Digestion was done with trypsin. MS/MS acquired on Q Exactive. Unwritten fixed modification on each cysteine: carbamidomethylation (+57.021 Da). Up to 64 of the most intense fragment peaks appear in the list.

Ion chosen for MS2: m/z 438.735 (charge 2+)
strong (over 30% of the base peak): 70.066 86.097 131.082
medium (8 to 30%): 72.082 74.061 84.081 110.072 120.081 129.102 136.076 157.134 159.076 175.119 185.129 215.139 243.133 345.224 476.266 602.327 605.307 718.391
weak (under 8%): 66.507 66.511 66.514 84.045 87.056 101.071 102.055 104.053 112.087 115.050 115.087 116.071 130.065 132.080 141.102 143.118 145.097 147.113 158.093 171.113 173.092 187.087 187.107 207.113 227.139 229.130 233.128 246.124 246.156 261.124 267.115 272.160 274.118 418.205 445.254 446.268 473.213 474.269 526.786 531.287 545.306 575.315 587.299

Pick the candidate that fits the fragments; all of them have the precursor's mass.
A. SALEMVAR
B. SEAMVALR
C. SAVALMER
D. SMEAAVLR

Answer A: SALEMVAR.

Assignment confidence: 0.99
Annotated peaks:
ion	m/z
y_1 +R	175.119
y_2 +A	246.156
y_3 +V	345.224
y_4 +M	476.266
y_5 +E	605.307
y_6 +L	718.391
b_2 +SA	159.076
b_3 +L	272.160
y_1-NH3	158.093
y_2-NH3	229.130
y_5-H2O	587.299
a_2	131.082
int(VA-CO)	143.118
int(AL-CO)	157.134
int(VA)	171.113
int(AL)	185.129
int(LE-CO)	215.139
int(LE)	243.133
V immonium	72.082
E-H2O immonium	84.045
L/I immonium	86.097
E immonium	102.055
M immonium	104.053
R-NH3 immonium	112.087